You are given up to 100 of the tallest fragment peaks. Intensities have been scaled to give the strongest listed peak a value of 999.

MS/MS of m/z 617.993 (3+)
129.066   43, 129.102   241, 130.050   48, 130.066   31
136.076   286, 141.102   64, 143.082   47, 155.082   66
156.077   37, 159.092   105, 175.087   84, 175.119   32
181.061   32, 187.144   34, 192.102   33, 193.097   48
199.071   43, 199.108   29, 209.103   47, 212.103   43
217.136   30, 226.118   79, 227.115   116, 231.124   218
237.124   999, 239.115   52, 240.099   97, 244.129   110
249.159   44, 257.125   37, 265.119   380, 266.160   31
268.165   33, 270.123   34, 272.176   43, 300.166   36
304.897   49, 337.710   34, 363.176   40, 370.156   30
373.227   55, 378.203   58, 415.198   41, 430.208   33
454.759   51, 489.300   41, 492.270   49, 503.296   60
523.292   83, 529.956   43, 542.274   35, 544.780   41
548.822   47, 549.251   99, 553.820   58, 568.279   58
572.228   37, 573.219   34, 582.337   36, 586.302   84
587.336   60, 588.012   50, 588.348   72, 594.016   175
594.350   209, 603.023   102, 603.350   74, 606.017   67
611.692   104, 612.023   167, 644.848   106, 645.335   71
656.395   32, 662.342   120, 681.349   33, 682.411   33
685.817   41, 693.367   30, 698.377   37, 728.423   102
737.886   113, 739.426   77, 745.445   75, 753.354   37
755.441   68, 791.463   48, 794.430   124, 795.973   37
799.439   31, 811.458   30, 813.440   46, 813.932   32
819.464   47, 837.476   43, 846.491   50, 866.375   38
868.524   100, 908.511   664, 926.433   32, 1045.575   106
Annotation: 227.115 y2, 542.274 y5, 698.377 y6, 811.458 y7, 908.511 y8, 454.759 y8(2+), 1045.575 y9, 523.292 y9(2+), 587.336 y10(2+), 644.848 y11(2+), 737.886 y12(2+), 794.430 y13(2+), 529.956 y13(3+), 265.119 b2, 378.203 b3, 813.440 b13(2+), 209.103 y2-H2O, 681.349 y6-NH3, 237.124 a2, 266.160 internal KH, 415.198 internal LWD, 430.208 internal WDK, 136.076 imm Y, 159.092 imm W
Peptide call: TYLWDKHPIRPFAHA [99%]
Modifications: none; Share of listed intensity explained: 43%; Cleavages seen: 10 of 14; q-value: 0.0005; From protein: Myofilin (HERILL_LOCUS15006, A0A7R8V4S6); Protein positions: 330-344; Organism: Hermetia illucens; Order not fixed by the main ion series: T1-Y2, P11-A13, H14-A15
Apparently also in the isolation window: AATLLREIHTPVFRRA (3+, m/z 617.70): 143.082 b2, 244.129 b3, 745.445 y6, 755.441 b7, 846.491 y7, 868.524 b8

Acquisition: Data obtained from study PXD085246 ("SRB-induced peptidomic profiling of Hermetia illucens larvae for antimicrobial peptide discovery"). This sample is of Hermetia illucens origin. Whole larvae collected 24 h after injection were ground in liquid nitrogen and lysed in 8 M urea with protease inhibitor, sonicated and centrifuged; peptides were collected by ultrafiltration and analysed by EASY-nLC 1200 nanoLC-MS/MS on a Q Exactive HF-X. Recorded for this sample: material: whole larvae; time: fifth-instar larvae, 24 h after challenge; treatment: untreated control; extract: 8 M urea lysate, ultrafiltration filtrate (peptides). These peptides were analyzed without prior protease digestion. Data were collected with HCD fragmentation on Q Exactive HF-X.